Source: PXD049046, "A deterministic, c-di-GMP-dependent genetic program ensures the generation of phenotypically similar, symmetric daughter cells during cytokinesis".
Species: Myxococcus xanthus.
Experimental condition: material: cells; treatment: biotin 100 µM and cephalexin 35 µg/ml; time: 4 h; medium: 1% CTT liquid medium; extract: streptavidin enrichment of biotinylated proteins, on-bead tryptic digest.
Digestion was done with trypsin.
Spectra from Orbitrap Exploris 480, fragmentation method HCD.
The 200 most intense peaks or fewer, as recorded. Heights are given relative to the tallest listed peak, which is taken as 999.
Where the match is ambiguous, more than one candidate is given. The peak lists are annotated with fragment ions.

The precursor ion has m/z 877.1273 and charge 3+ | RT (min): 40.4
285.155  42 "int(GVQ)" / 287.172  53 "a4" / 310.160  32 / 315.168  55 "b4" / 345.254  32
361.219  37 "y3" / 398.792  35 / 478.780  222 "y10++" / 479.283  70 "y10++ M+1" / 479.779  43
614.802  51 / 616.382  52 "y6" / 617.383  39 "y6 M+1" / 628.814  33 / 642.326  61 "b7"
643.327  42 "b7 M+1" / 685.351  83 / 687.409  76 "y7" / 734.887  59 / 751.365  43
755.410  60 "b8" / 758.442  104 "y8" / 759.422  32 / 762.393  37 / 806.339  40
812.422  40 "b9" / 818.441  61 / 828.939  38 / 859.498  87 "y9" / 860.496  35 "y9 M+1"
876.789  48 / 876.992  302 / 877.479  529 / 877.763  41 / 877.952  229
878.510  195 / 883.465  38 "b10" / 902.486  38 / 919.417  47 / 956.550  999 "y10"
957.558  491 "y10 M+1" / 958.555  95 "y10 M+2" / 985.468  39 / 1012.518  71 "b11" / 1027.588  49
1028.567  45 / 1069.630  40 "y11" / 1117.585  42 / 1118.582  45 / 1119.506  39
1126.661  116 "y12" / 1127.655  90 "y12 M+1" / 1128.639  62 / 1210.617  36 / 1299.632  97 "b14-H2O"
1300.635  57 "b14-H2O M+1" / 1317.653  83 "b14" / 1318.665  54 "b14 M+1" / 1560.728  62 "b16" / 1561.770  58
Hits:
1) ASGVQAQLGAEFSAWGIPTAAALASVR	99%
Modified residues: none | Formula: C117H185N33O36 | Calculated monoisotopic mass: 2628.3660 Da | Precursor error: -2.3 ppm | Organism: Myxococcus xanthus | Measured neutral mass: 2628.360 Da | Stretches of unproven order: A1-V4, Q5-Q7, F12-A14, A22-A24, S25-R27